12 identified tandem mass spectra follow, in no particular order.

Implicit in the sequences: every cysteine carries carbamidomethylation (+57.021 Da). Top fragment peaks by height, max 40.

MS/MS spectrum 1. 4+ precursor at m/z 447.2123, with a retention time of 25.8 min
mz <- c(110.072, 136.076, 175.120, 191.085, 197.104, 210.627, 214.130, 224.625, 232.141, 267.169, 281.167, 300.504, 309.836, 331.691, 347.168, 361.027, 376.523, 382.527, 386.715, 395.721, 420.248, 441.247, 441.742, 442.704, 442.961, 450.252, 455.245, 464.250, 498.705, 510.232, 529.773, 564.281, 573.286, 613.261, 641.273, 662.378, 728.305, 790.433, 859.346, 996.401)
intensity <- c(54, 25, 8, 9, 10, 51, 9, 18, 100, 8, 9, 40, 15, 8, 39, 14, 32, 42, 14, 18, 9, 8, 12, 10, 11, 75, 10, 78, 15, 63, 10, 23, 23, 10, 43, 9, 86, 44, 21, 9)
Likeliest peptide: GRPHLTQHMSMYDGR [near certain]
Fragment matches: 232.14 [y2], 728.31 [y6], 464.25 [b8^2], 510.23 [y4], 110.07 [Imm-H], 790.43 [b7], 641.27 [y5], 382.53 [b10^3], 347.17 [y3], 136.08 [Imm-Y], 564.28 [b10-H2O^2], 573.29 [b10^2], 859.35 [y7], 224.63 [b4^2], 395.72 [b7^2], 309.84 [b8^3], 498.71 [y8^2], 386.72 [b7-H2O^2], 442.96 [p-NH3^4], 613.26 [y10^2], 197.10 [b2-NH3], 529.77 [b9^2], 455.25 [b8-H2O^2], 281.17 [b5^2], 214.13 [b2], 996.40 [y8], 662.38 [b6], 175.12 [y1], 331.69 [b6^2]

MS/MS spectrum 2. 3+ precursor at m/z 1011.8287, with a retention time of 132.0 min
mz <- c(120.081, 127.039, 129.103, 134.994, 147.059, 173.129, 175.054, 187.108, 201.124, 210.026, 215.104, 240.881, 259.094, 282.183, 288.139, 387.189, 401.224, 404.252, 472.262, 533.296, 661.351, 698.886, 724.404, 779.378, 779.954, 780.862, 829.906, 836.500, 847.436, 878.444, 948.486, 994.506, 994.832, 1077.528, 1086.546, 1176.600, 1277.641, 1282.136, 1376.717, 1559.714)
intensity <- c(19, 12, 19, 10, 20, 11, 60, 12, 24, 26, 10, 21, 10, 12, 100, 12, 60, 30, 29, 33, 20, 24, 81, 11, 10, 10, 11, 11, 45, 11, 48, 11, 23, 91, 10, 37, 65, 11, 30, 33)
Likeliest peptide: (ac)-MLLADQGQSWKEEVVTVETWQEGSLK [very likely]
Fragment matches: 1077.53 [y9], 1277.64 [y11], 948.49 [y8], 847.44 [y7], 1176.60 [y10], 533.30 [y5], 404.25 [y4], 1376.72 [y12], 661.35 [y6], 129.10 [y1-H2O], 387.19 [KEE internal], 1282.14 [y22^2]

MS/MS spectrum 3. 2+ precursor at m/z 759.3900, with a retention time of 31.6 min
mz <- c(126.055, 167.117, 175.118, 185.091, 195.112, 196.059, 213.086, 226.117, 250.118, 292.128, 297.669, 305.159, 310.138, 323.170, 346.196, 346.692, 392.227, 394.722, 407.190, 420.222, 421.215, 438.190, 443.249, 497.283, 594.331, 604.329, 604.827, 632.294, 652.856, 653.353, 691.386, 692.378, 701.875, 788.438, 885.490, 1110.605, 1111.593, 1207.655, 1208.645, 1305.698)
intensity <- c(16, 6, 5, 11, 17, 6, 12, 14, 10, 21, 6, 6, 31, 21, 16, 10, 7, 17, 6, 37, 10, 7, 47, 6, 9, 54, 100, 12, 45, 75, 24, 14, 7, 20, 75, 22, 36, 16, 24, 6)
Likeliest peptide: DPPPPQ(deam)PPPPPPQR [very likely]; or DPPPPQPPPPPPQR at M+1 [long shot]
A deamidated peptide is hard to tell from a heavier isotope of the unmodified one.
Fragment matches (first sequence): 604.83 [y11^2], 653.35 [y12^2], 885.49 [y8], 443.25 [y8^2], 420.22 [PPPQ internal], 1111.59 [y10], 310.14 [b3], 1208.65 [y11], 691.39 [y6], 323.17 [PPQ internal], 292.13 [b3-H2O], 788.44 [y7], 195.11 [PP internal], 394.72 [y7^2], 226.12 [PQ internal], 213.09 [b2], 185.09 [a2], 594.33 [y5], 701.88 [y13^2], 497.28 [y4], 167.12 [PP-CO internal], 1305.70 [y12], 407.19 [b4], 175.12 [y1]

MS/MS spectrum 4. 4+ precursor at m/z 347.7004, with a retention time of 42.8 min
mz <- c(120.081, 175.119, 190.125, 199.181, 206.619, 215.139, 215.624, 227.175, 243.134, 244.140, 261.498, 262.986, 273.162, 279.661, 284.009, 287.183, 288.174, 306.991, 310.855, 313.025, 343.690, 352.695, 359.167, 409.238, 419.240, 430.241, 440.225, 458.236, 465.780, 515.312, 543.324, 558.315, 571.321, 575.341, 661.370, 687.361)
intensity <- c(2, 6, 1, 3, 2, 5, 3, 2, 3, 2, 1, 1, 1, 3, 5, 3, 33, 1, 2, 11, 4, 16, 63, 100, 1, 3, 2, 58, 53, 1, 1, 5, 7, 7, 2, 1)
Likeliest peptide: RSDVLLEPFRR [near certain]
Fragment matches: 409.24 [y6^2], 359.17 [b3], 458.24 [b4], 465.78 [y7^2], 288.17 [y4^2], 352.70 [y5^2], 571.32 [b5], 575.34 [y4], 175.12 [y1], 558.32 [y4-NH3], 215.14 [LE-CO internal], 343.69 [y5-H2O^2], 199.18 [LL-CO internal], 279.66 [y4-NH3^2], 243.13 [LE internal], 430.24 [a4], 310.86 [y7^3], 244.14 [b2], 227.18 [LL internal], 120.08 [Imm-F], 440.23 [b4-H2O], 687.36 [y5-NH3], 273.16 [y6^3], 543.32 [a5], 515.31 [y8^2]

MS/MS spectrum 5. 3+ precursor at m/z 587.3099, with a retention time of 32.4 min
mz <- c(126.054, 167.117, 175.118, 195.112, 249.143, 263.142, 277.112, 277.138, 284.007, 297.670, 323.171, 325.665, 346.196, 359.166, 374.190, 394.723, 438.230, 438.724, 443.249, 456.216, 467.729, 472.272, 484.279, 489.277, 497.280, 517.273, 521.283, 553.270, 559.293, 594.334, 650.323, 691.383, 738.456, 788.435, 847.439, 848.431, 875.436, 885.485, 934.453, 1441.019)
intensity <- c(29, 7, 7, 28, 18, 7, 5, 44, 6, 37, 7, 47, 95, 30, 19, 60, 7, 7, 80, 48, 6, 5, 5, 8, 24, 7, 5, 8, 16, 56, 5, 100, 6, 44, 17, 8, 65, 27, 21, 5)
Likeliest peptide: SRDPPPPQPPPPPPQR [near certain]
Fragment matches: 691.38 [y6], 346.20 [y6^2], 443.25 [y8^2], 875.44 [b8], 394.72 [y7^2], 594.33 [y5], 456.22 [b4], 325.67 [b6^2], 788.44 [y7], 277.14 [b5^2], 297.67 [y5^2], 359.17 [b3], 195.11 [PP internal], 885.49 [y8], 497.28 [y4], 374.19 [b7^2], 249.14 [y4^2], 847.44 [a8], 553.27 [b5], 517.27 [PPPPQ internal], 323.17 [PPQ internal], 175.12 [y1], 167.12 [PP-CO internal], 650.32 [b6]

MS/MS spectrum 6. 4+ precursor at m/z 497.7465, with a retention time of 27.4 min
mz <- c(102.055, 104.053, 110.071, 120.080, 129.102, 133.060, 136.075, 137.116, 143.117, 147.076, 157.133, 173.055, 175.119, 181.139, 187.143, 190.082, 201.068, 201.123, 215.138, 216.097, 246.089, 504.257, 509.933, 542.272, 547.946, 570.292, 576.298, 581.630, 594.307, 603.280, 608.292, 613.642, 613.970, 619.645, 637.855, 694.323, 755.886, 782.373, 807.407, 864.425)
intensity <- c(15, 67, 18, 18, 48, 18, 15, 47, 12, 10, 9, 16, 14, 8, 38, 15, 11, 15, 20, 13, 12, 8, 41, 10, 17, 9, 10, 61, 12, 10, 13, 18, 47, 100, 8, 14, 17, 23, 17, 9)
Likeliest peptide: MNTNPSRGPYHFRAPSR [very likely]
Fragment matches: 619.65 [y16^3], 104.05 [Imm-M], 581.63 [y15^3], 509.93 [y13^3], 120.08 [Imm-F], 110.07 [Imm-H], 547.95 [y14^3], 755.89 [y13-NH3^2], 136.08 [Imm-Y], 175.12 [y1], 216.10 [NT internal], 246.09 [b2], 594.31 [y10^2]

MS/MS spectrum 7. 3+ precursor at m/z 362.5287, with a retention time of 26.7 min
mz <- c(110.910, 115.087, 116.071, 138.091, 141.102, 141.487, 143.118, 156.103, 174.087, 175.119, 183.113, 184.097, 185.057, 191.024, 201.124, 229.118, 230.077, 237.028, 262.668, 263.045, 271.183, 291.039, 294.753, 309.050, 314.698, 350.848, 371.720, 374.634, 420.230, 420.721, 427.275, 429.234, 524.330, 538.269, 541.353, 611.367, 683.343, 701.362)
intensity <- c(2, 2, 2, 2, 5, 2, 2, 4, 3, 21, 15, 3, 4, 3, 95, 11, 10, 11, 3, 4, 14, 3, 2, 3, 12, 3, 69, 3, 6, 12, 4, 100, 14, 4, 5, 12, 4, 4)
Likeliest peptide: DLDNSPLRR [near certain]
Fragment matches: 429.23 [y7^2], 201.12 [a2], 371.72 [y6^2], 175.12 [y1], 524.33 [y4-NH3], 271.18 [y4^2], 611.37 [y5-NH3], 314.70 [y5^2], 420.72 [y7-NH3^2], 229.12 [b2], 230.08 [DN internal], 420.23 [y7-H2O^2], 541.35 [y4], 427.28 [y3-NH3], 262.67 [y4-NH3^2]

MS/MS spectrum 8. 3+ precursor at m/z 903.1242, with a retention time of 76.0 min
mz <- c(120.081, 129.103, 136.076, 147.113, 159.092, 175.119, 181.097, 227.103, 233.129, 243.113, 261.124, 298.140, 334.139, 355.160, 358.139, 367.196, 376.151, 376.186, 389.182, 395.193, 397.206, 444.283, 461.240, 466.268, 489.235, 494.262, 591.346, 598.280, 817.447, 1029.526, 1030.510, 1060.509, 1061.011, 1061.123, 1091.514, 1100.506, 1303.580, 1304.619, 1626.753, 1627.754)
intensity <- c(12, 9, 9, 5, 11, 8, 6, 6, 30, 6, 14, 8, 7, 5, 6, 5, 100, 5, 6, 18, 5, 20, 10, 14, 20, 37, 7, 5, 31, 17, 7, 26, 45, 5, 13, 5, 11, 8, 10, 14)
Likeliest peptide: (ac)-AFDLVPPEAVPEQKDPDPEFPTVK [very likely]
Fragment matches: 376.15 [b3], 494.26 [PPEAV internal], 817.45 [y7], 233.13 [a2], 489.24 [b4], 444.28 [y4], 395.19 [PPEA internal], 1029.53 [y9], 261.12 [b2], 120.08 [Imm-F], 461.24 [a4], 129.10 [y1-H2O], 298.14 [PEA internal], 591.35 [y5], 358.14 [b3-H2O], 227.10 [PE internal], 243.11 [b2-H2O], 376.19 [FDL internal], 598.28 [PEQKD internal], 355.16 [PEQ internal], 397.21 [PEAV internal], 147.11 [y1]

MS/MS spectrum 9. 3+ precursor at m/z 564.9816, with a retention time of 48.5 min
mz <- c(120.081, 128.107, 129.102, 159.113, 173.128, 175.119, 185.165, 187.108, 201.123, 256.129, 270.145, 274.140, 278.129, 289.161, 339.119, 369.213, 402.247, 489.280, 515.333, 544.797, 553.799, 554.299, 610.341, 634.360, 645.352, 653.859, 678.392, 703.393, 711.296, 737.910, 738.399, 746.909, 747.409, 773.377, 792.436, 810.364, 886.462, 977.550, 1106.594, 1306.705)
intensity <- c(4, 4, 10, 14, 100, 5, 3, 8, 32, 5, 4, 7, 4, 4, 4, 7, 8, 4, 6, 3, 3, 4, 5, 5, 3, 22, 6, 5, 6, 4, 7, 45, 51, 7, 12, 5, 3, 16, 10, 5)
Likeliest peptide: TVSVSLEGKNYLLNR [near certain]
Fragment matches: 173.13 [a2], 747.41 [y13^2 13C], 746.91 [y13^2], 201.12 [b2], 653.86 [y11^2], 977.55 [y8], 159.11 [VS-CO internal], 792.44 [y6], 1106.59 [y9], 187.11 [VS internal], 402.25 [y3], 738.40 [y13-NH3^2], 274.14 [SVS internal], 369.21 [b4-H2O], 678.39 [y5], 515.33 [y4], 703.39 [y12^2], 175.12 [y1], 256.13 [SVS-H2O internal], 610.34 [y10^2], 1306.71 [y11], 489.28 [y8^2], 289.16 [y2], 270.15 [b3-H2O], 737.91 [y13-H2O^2], 554.30 [y9^2 13C], 553.80 [y9^2], 544.80 [y9-H2O^2]

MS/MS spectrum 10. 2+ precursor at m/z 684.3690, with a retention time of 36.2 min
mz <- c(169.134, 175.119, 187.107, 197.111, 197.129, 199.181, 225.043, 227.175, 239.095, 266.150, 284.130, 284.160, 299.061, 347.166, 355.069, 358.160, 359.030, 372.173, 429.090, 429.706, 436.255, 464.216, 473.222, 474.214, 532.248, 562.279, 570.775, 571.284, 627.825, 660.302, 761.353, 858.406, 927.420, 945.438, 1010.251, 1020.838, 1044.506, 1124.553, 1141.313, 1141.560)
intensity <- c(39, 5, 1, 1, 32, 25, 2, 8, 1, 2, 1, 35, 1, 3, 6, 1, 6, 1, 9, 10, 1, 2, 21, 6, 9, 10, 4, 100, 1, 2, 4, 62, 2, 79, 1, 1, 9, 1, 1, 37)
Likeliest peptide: LIPVSPTQGQGDR [near certain]
Fragment matches: 571.28 [y11^2], 945.44 [y9], 858.41 [y8], 169.13 [PV-CO internal], 1141.56 [y11], 284.16 [PVS internal], 197.13 [PV internal], 199.18 [a2], 473.22 [y9^2], 429.71 [y8^2], 562.28 [y11-H2O^2], 1044.51 [y10], 532.25 [y5], 227.18 [b2], 175.12 [y1], 761.35 [y7], 347.17 [y3], 660.30 [y6], 266.15 [PVS-H2O internal], 464.22 [y9-H2O^2], 927.42 [y9-H2O], 627.83 [y12^2], 187.11 [VS internal], 372.17 [y7-H2O^2]

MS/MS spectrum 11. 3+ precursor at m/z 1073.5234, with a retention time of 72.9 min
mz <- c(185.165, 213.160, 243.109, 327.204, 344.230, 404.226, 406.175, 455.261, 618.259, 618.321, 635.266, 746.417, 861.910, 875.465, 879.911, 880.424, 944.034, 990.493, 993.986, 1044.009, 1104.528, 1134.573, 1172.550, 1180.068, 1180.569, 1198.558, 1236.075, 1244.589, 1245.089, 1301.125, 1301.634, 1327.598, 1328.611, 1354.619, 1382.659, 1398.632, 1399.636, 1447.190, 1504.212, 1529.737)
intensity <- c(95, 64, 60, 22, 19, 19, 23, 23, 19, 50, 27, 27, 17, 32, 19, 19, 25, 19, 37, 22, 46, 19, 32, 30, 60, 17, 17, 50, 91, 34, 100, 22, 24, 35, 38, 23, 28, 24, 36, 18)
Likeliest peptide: LVNQYLECLVLDKFESYNDETQLTQR [near certain]
Fragment matches: 1301.63 [y21^2 13C], 185.17 [a2], 1245.09 [y20^2 13C], 213.16 [b2], 243.11 [NQ internal], 1180.57 [y19^2 13C], 1244.59 [y20^2], 618.32 [b5], 1104.53 [y9], 1382.66 [y22^2], 993.99 [y16^2], 1354.62 [y11], 1301.13 [y21^2], 1172.55 [b19^2], 875.47 [y7], 1180.07 [y19^2], 746.42 [y6], 406.18 [NQY internal], 455.26 [b4], 327.20 [b3], 404.23 [y3], 990.49 [y8], 879.91 [y14^2], 1236.08 [y20-NH3^2]

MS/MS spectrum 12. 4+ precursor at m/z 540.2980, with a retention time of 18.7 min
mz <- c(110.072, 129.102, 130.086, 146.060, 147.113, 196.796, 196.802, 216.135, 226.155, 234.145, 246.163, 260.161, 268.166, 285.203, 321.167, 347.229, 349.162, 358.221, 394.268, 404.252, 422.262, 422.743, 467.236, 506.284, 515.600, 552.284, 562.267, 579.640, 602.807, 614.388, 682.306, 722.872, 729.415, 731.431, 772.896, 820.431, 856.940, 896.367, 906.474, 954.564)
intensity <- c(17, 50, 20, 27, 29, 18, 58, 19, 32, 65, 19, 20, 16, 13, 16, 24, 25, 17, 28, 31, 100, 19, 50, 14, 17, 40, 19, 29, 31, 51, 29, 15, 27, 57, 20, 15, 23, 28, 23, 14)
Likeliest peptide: RKHPPVESGDTPKDPAVISK [near certain]
Fragment matches: 422.26 [b3], 234.15 [y2], 614.39 [y6], 129.10 [y1-H2O], 552.28 [b10^2], 226.16 [PK internal], 602.81 [b11^2], 404.25 [b3-H2O], 147.11 [y1], 579.64 [y17^3], 394.27 [a3], 729.42 [y7], 347.23 [y3], 856.94 [b16^2], 906.47 [b17^2], 130.09 [y1-NH3], 260.16 [b4^2], 772.90 [b14^2], 422.74 [b7^2], 216.14 [y2-H2O], 358.22 [b6^2], 515.60 [b14^3], 110.07 [Imm-H], 268.17 [PAV internal], 820.43 [y16^2], 954.56 [y9], 285.20 [b2]

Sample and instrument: Sample organism: Homo sapiens. The protein sample was treated with trypsin for digestion. Fragmentation | HCD.